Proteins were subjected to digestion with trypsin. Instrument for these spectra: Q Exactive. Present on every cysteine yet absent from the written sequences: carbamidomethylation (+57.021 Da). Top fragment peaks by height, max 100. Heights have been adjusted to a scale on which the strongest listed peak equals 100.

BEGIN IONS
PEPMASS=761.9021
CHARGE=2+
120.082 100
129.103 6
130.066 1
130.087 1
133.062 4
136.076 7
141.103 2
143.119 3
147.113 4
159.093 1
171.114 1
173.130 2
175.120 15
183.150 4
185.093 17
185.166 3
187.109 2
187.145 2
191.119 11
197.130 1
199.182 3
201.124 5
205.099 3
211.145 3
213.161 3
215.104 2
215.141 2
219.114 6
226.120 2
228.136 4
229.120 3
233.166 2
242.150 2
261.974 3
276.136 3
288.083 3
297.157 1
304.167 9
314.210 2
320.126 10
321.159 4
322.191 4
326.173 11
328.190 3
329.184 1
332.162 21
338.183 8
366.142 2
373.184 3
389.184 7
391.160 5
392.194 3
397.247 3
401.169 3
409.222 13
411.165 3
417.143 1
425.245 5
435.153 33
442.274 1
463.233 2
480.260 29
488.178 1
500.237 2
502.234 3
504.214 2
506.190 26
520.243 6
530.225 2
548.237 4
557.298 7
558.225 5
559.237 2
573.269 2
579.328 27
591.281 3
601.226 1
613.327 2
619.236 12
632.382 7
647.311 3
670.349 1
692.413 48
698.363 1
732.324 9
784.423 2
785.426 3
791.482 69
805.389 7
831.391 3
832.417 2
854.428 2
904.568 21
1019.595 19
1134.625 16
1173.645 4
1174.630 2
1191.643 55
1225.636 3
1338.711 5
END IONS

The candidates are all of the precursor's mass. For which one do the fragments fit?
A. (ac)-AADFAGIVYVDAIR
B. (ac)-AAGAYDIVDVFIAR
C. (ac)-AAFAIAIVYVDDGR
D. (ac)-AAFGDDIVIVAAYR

D, that is, (ac)-AAFGDDIVIVAAYR. The matched b and y ions number 3 for A, 3 for B, 5 for C and 19 for D.

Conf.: confident
Assigned peaks: 120.082 = immonium F | 136.076 = immonium Y | 143.119 = internal-VA-CO | 171.114 = internal-VA | 175.120 = y1 | 185.093 = b2 | 185.166 = internal-IV-CO | 191.119 = internal-AF-CO | 201.124 = internal-DI-CO | 205.099 = internal-FG | 213.161 = internal-IV | 219.114 = internal-AF | 229.120 = internal-DI | 242.150 = internal-VAA | 276.136 = internal-AFG | 288.083 = internal-GDD | 304.167 = a3 | 320.126 = internal-FGD | 321.159 = y2-NH3 | 328.190 = internal-DIV | 332.162 = b3 | 338.183 = y2 | 389.184 = b4 | 392.194 = y3-NH3 | 401.169 = internal-GDDI | 409.222 = y3 | 435.153 = internal-FGDD | 463.233 = y4-NH3 | 480.260 = y4 | 504.214 = b5 | 579.328 = y5 | 601.226 = b6-H2O | 619.236 = b6 | 692.413 = y6 | 732.324 = b7 | 791.482 = y7 | 831.391 = b8 | 904.568 = y8 | 1019.595 = y9 | 1134.625 = y10 | 1191.643 = y11 | 1338.711 = y12